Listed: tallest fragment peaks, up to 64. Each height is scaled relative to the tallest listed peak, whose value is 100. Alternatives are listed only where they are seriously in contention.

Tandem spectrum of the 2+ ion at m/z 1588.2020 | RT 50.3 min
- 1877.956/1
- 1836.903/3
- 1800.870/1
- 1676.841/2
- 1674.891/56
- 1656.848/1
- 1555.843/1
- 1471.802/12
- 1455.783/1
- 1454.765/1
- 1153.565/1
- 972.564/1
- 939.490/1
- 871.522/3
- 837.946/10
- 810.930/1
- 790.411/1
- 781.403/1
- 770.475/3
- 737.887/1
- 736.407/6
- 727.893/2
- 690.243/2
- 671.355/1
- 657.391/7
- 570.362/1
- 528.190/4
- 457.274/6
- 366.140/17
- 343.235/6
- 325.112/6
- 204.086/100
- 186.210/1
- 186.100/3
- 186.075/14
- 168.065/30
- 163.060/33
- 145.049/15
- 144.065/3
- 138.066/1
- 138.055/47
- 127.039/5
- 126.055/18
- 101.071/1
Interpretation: LSQGN(HexNAc2Hex8)TTLSINPVK with an M+1 precursor (confidence 90%)
PTMs: an N-glycan of composition HexNAc2Hex8 on N5 | Molecular formula: C127H216N20O72 | Share of listed intensity explained: 76% | Bonds covered: 7 of 13 | Protein's organism: Homo sapiens | Measured neutral mass: 3174.389 Da (M+1 peak) | Residues the ladder does not order: L1-N5, P12-K14
Assigned peaks: 101.071 imm Q; 138.055 HexNAc fragment; 144.065 HexNAc fragment; 168.065 HexNAc-2H2O; 186.075 HexNAc-H2O; 204.086 HexNAc; 343.235 y_3; 366.140 HexHexNAc; 457.274 y_4; 528.190 Hex2HexNAc; 570.362 y_5; 657.391 y_6; 671.355 y_13-17^2; 736.407 Y0^2; 770.475 y_7; 837.946 Y1^2; 871.522 y_8; 939.490 Y2^2; 972.564 y_9; 1471.802 Y0; 1674.891 Y1; 1877.956 Y2

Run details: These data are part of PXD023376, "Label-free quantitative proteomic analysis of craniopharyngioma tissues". The sample originates from Homo sapiens. Recorded for this sample: material: tumor tissue; clinical group: adamantinomatous craniopharyngioma. Protease used: trypsin. The spectra come from Q Exactive Plus, and fragmentation was by HCD.